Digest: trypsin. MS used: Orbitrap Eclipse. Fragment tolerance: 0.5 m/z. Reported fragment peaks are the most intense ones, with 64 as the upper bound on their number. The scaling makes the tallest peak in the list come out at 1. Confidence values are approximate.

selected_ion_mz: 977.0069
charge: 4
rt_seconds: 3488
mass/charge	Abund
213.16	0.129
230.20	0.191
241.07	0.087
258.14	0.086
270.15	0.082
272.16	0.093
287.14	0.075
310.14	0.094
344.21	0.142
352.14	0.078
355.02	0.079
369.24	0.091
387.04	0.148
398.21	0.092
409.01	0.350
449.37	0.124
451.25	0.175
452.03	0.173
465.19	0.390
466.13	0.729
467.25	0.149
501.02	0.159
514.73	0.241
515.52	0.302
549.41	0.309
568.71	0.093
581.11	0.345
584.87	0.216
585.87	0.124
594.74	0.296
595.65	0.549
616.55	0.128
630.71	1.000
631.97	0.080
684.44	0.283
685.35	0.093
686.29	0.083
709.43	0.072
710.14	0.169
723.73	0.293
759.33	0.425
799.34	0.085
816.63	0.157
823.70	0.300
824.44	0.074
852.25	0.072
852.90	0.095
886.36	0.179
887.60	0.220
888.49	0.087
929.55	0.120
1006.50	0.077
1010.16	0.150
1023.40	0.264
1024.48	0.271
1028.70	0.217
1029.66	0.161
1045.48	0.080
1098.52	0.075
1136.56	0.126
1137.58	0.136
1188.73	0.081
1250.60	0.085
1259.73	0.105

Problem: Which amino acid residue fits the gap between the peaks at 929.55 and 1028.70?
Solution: Delta = 99.15; match: valine (V) (residue mass 99.07).

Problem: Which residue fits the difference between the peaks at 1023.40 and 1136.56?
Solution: The gap amounts to 113.16; the matching residue is leucine or isoleucine (L/I) at residue mass 113.08.

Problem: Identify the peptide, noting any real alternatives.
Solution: (tmt)-K(tmt)GATLVC(cam)AWAEEGADALGPDGQLLHSDAFPPPR - 99%

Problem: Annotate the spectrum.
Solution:
m/z 272.16: y_2
m/z 352.14: y_3-NH3
m/z 369.24: y_3
m/z 409.01: b_4²⁺
m/z 465.19: b_5²⁺
m/z 466.13: y_4
m/z 467.25: y_4+i
m/z 514.73: b_6²⁺
m/z 568.71: y_16³⁺ or y_10²⁺
m/z 594.74: b_7²⁺
m/z 630.71: b_8²⁺
m/z 684.44: y_6
m/z 685.35: y_6+i
m/z 759.33: b_10²⁺
m/z 799.34: y_7
m/z 816.63: b_4
m/z 823.70: b_11²⁺ or y_15²⁺
m/z 852.90: y_16²⁺
m/z 886.36: y_8
m/z 929.55: b_5
m/z 1006.50: y_9-NH3
m/z 1023.40: y_9
m/z 1028.70: b_6
m/z 1029.66: b_6+i
m/z 1045.48: b_16²⁺
m/z 1098.52: b_28³⁺
m/z 1136.56: y_10
m/z 1188.73: b_7
m/z 1259.73: b_8

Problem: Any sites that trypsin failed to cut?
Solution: No cut occurred after K1, so the count is 1.